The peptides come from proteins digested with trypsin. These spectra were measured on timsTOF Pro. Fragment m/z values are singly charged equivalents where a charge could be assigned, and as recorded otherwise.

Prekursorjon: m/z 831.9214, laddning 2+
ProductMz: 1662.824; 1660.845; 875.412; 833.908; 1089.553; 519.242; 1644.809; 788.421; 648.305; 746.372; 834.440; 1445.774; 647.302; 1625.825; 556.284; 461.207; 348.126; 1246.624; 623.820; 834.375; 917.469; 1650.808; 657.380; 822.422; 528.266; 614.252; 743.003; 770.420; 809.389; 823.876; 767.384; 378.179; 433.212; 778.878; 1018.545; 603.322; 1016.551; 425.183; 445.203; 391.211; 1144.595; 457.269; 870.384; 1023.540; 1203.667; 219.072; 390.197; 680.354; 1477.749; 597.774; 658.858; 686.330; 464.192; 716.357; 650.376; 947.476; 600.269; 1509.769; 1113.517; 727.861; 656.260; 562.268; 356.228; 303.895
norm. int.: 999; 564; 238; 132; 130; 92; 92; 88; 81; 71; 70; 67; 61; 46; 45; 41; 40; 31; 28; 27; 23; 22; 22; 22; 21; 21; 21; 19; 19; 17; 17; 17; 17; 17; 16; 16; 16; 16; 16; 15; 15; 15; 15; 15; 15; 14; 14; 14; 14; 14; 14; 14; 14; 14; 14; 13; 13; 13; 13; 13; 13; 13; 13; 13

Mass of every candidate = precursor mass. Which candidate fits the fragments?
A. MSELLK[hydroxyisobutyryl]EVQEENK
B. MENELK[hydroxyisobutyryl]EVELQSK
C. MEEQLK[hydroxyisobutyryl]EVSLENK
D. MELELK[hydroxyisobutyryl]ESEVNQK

Answer: A

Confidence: 90%
Identified fragments: b3+ 348.126, y3+ 390.197, a4+ 433.212, int(LK[hydroxyisobutyryl]E) 457.269, b4+ 461.207, y4+ 519.242, b5-H2O+ 556.284, y5+ 647.302, y6+ 746.372, b6-H2O+ 770.420, b6+ 788.421, y7+ 875.412, b7+ 917.469, y8+ 1089.553, b9+ 1144.595, p+ 1662.824